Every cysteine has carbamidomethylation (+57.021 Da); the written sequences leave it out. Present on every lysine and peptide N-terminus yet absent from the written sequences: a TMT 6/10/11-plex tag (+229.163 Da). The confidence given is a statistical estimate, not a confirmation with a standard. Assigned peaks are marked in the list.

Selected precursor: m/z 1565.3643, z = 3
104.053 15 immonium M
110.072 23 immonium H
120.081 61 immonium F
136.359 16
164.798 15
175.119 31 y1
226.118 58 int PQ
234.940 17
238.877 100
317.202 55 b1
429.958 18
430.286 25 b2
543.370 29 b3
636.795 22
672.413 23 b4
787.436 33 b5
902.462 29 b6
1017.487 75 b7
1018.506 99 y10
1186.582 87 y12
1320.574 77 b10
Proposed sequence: SLLEDDDMGDLVDAEEY[+79.9663]LVPQQGFFCPDPAPGAGGMVHHR
Confidence: good, 90%
Modifications: phosphorylation on Y17
Calculated mass: 4693.0804 Da
Intensity explained: 79%
Cleavages seen: 11 of 39
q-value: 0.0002
Protein match: Receptor tyrosine-protein kinase erbB-2 (ERBB2, P04626)

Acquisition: Sample organism: Homo sapiens. Experimental condition: material: epithelial cells; health: HER2-positive breast cancer; extract: phosphotyrosine immunoprecipitation and IMAC phosphopeptide enrichment. The digesting enzyme was trypsin. Acquired on Q Exactive with HCD.